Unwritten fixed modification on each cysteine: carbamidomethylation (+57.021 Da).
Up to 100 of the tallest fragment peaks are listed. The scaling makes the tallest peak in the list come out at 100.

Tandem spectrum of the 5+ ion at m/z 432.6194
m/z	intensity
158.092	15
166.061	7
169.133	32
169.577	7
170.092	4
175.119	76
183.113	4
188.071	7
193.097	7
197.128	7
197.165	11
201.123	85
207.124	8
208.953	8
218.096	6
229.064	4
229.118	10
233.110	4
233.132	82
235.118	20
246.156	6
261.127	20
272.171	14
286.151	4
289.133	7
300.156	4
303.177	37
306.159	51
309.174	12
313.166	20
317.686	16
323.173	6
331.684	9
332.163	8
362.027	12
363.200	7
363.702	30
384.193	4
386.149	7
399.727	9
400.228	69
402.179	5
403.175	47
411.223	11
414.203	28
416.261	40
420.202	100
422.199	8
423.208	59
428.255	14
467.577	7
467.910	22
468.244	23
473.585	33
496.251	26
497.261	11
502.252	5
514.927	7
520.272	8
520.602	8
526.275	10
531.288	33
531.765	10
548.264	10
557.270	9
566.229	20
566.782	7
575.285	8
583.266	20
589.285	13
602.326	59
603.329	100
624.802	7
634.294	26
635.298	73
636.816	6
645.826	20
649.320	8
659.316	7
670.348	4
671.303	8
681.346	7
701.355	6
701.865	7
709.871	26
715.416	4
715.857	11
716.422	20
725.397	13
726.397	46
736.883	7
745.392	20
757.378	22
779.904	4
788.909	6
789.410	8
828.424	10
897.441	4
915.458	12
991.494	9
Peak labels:
  420.202 y(3)
  175.119 y(1)
  306.159 y(2)
  403.175 y(3)-NH3
  473.585 b(13)³⁺
  709.871 b(13)²⁺
  583.266 y(4)
  745.392 b(14)²⁺
  158.092 y(1)-NH3
  428.255 b(4)
  411.223 b(4)-NH3
  497.261 b(14)³⁺
  526.275 b(15)³⁺
  331.684 b(6)²⁺
  789.410 b(15)²⁺ M+1
  289.133 y(2)-NH3
  736.883 b(14)-NH3²⁺
  788.909 b(15)²⁺
  701.355 b(13)-NH3²⁺
  323.173 b(6)-NH3²⁺
  779.904 b(15)-H2O²⁺
  300.156 int(LGE)
Hits: {"KLGEPHSIDRLGDASYNMR": "probable, 90%"}
Molecular formula: C91H147N29O30S | Calculated monoisotopic mass: 2158.0589 Da | Matched intensity: 26% | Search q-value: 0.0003 | Order taken from the database: K1-E4, P5-H6, S7-D13
Probable second peptide in the scan: M[+15.9949]LADIGAR (2+), giving y(2) 246.156, b(2) 261.127, y(3) 303.177, b(3) 332.163, y(4) 416.261, y(5) 531.288, y(6) 602.326

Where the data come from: Sample: Caulobacter vibrioides. Sample conditions: strain: NA1000 derivative; material: cells; extract: anti-FLAG co-immunoprecipitation after formaldehyde crosslinking. enzyme=trypsin. Instrument: Q Exactive Plus (fragmentation by HCD).